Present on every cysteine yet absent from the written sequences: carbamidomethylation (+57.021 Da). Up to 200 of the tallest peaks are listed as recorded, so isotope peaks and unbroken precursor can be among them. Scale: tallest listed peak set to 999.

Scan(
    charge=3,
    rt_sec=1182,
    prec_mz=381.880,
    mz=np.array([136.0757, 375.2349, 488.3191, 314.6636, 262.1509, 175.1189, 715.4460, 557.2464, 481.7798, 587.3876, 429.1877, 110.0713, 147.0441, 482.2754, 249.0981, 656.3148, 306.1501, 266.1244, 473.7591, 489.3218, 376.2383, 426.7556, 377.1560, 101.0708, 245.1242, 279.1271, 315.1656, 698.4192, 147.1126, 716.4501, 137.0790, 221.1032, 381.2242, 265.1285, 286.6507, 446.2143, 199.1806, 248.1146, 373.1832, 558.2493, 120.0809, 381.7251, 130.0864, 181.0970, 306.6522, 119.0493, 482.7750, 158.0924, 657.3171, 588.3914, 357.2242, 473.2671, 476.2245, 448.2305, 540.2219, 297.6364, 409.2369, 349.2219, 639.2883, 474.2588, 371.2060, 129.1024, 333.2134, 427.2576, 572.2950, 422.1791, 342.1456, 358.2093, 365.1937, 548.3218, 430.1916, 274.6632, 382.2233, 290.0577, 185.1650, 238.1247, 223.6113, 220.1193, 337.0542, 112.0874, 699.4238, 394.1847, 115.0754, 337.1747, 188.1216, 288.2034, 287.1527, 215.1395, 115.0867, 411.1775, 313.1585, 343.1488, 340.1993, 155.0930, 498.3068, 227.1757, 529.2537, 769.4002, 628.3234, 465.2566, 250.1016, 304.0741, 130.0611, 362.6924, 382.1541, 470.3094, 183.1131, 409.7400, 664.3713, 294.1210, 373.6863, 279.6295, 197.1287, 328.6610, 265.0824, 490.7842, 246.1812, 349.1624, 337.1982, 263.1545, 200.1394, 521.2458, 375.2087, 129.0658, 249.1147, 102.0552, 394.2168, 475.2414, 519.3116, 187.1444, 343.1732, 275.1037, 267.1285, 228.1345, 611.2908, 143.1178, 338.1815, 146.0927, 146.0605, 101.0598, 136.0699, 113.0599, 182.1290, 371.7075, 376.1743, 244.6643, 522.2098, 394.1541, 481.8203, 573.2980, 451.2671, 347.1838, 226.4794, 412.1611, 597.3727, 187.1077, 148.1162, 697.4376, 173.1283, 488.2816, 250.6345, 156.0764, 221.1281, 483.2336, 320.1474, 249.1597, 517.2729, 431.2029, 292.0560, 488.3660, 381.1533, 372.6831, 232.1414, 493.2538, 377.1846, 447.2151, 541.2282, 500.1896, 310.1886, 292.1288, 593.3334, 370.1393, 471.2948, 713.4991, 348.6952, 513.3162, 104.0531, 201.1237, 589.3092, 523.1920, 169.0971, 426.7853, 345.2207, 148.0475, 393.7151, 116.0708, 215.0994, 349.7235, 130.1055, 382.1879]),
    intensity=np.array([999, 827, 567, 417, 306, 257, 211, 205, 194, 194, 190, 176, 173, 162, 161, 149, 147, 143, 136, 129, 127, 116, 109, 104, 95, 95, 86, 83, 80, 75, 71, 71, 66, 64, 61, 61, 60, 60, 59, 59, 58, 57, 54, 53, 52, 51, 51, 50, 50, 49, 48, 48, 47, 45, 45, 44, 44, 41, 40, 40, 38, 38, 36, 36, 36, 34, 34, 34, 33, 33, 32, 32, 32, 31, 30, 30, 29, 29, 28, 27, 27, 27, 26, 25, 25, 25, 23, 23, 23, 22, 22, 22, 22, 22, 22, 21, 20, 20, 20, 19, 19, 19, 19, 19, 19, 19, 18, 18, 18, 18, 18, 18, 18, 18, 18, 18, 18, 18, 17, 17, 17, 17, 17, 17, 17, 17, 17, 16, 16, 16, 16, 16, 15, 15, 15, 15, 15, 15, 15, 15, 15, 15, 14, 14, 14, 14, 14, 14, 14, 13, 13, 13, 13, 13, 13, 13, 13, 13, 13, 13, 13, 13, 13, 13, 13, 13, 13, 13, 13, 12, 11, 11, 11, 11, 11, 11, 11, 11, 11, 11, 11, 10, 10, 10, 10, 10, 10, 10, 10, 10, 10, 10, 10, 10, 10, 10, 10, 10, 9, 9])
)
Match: YQHQVLLSR (99%)
Modified residues: none; Calculated mass: 1142.6196 Da; Cleavages seen: 8 of 8
Ions assigned: 175.1189: y1, 262.1509: y2, 375.2349: y3, 188.1216: y3 2+, 488.3191: y4, 244.6643: y4 2+, 587.3876: y5, 715.4460: y6, 426.7556: y7 2+, 490.7842: y8 2+, 292.1288: b2, 429.1877: b3, 215.0994: b3 2+, 557.2464: b4, 279.1271: b4 2+, 656.3148: b5, 328.6610: b5 2+, 769.4002: b6, 158.0924: y1-NH3, 245.1242: y2-NH3, 357.2242: y3-H2O, 358.2093: y3-NH3, 470.3094: y4-H2O, 471.2948: y4-NH3, 697.4376: y6-H2O, 698.4192: y6-NH3, 349.2219: y6-H2O 2+, 481.7798: y8-H2O 2+, 482.2754: y8-NH3 2+, 275.1037: b2-NH3, 411.1775: b3-H2O, 412.1611: b3-NH3, 540.2219: b4-NH3, 639.2883: b5-NH3, 320.1474: b5-NH3 2+, 529.2537: a4, 628.3234: a5, 173.1283: internal-LS-CO, 183.1131: internal-LS-H2O, 199.1806: internal-LL-CO, 200.1394: internal-QV-CO, 201.1237: internal-LS, 227.1757: internal-LL, 228.1345: internal-QV, 266.1244: internal-QH, 365.1937: internal-HQV, 394.1847: internal-QHQ, 493.2538: internal-QHQV, 101.0708: immonium Q, 110.0713: immonium H, 112.0874: immonium R-NH3, 136.0757: immonium Y, 137.0790: immonium Y 13C, 263.1545: y2 13C, 267.1285: internal-QH 13C, 279.6295: b4 2+ 13C, 349.7235: y6-H2O 2+ 13C, 376.2383: y3 13C, 427.2576: y7 2+ 13C, 430.1916: b3 13C, 482.7750: y8-NH3 2+ 13C, 489.3218: y4 13C, 541.2282: b4-NH3 13C, 558.2493: b4 13C, 588.3914: y5 13C, 657.3171: b5 13C, 699.4238: y6-NH3 13C, 716.4501: y6 13C

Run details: The protease used was trypsin. Spectra were acquired by HCD fragmentation; the instrument was Orbitrap Exploris 480.